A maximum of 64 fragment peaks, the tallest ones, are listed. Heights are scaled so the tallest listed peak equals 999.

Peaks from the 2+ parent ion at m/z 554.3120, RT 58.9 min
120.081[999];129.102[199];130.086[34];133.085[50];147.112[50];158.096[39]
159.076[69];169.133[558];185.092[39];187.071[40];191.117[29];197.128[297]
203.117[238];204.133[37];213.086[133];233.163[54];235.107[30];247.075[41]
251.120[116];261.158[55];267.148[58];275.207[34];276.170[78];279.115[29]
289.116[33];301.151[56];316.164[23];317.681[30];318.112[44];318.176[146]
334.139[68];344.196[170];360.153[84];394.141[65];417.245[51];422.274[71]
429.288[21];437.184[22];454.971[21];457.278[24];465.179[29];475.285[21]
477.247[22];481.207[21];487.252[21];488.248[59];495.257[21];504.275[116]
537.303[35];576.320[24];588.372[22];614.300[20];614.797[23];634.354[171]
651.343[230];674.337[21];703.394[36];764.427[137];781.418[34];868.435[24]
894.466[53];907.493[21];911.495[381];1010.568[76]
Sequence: PVFLFSVNGK
Match probability: 0.99
PTMs: none
Calculated monoisotopic mass: 1106.6124 Da
Intensity explained: 65%
Cleavages seen: 9 of 9
Protein: Thioredoxin domain-containing protein 3 (NME8, Q8N427)
Species: Homo sapiens
Stretches of unproven order: none
Assigned peaks:
  120.081 immonium F
  129.102 y1-H2O
  130.086 y1-NH3
  147.112 y1
  169.133 a2
  197.128 b2
  204.133 y2
  233.163 internal FL-CO
  235.107 internal FS
  261.158 internal FL
  301.151 y3-NH3
  318.176 y3
  344.196 b3
  417.245 y4
  457.278 b4
  487.252 y5-NH3
  495.257 internal FLFS
  504.275 y5
  651.343 y6
  764.427 y7
  894.466 y8-NH3
  911.495 y8
  1010.568 y9

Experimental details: The sample comes from Homo sapiens. Ion dissociation was performed by HCD.